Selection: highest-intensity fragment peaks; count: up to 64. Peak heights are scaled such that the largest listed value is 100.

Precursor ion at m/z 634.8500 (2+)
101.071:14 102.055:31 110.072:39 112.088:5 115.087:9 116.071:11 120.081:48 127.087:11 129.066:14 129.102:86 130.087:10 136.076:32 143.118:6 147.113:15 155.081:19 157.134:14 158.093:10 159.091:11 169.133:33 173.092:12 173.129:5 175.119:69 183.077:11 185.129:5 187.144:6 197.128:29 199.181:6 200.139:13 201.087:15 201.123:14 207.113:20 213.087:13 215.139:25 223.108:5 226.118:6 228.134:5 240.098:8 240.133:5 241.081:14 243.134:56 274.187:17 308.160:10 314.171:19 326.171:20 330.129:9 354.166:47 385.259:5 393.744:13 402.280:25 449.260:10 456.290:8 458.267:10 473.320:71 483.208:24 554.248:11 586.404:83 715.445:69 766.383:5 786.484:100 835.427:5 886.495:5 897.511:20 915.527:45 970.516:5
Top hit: [-17.0265]-QELEAELAKVR (0.90)
Mods: cyclisation to pyroglutamate on the N-terminus; Chemical formula: C55H93N15O19; Monoisotopic mass: 1267.6772 Da; Bonds covered: 9 of 10; Protein's organism: Homo sapiens; Order not fixed by the main ion series: Q1-E2
What each peak is: 175.119 = y1, 274.187 = y2, 402.280 = y3, 473.320 = y4, 586.404 = y5, 715.445 = y6, 786.484 = y7, 393.744 = y7²⁺, 915.527 = y8, 458.267 = y8²⁺, 241.081 = b2, 354.166 = b3, 483.208 = b4, 554.248 = b5, 158.093 = y1-NH3, 385.259 = y3-NH3, 456.290 = y4-NH3, 897.511 = y8-H2O, 449.260 = y8-H2O²⁺, 213.087 = a2, 326.171 = a3, 157.134 = internal LA-CO, 173.092 = internal EA-CO, 183.077 = internal EA-H2O, 185.129 = internal LA, 200.139 = internal AK, 201.087 = internal EA, 215.139 = internal EL-CO, 243.134 = internal EL, 314.171 = internal LEA, 330.129 = internal EAE, 101.071 = Imm-Q, 102.055 = Imm-E, 112.088 = Imm-R-NH3

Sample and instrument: Taxon: Homo sapiens. Conditions of this sample: material: primary fibroblasts; treatment: untreated control; extract: nuclear protein fraction; method: LC-MS/MS Q Exactive, data-dependent, label-free. The digest was prepared with trypsin. These are HCD spectra.